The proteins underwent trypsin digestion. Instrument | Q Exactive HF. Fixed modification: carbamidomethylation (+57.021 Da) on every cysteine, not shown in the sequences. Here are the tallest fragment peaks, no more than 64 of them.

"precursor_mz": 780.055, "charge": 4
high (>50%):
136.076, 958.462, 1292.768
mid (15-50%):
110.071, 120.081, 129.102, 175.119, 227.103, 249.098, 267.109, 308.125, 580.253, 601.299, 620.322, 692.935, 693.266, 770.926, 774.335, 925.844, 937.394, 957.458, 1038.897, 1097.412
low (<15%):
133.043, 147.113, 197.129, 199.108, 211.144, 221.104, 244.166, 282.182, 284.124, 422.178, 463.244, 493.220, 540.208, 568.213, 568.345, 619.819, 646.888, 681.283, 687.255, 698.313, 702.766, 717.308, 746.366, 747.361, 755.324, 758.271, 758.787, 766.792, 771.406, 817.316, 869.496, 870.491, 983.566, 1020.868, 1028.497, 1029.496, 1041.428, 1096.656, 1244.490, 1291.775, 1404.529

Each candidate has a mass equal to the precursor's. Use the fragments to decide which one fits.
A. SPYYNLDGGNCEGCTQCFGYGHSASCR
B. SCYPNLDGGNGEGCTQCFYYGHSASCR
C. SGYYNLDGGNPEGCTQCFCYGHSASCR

Select C (SGYYNLDGGNPEGCTQCFCYGHSASCR). b and y ions matched: 7 for A, 7 for B and 19 for C.

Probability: 0.99
What each peak is:
136.076 imm(Y)
774.335 y7
925.844 y15++
580.253 y5
693.266 y17+++ iso1
120.081 imm(F)
1097.412 y9
175.119 y1
110.071 imm(H)
937.394 y8
227.103 internal PE
1038.897 y17++
308.125 b3
692.935 y17+++
1244.490 y10
199.108 internal PE-CO
702.766 y11++
817.316 y13++
133.043 imm(C(cam))
758.271 y12-NH3++
1404.529 y11
717.308 y6
1041.428 b10
766.792 y12++
493.220 y4
422.178 y3
681.283 b6-NH3
284.124 internal PEG
698.313 b6
568.213 b5-NH3
540.208 y9-H2O++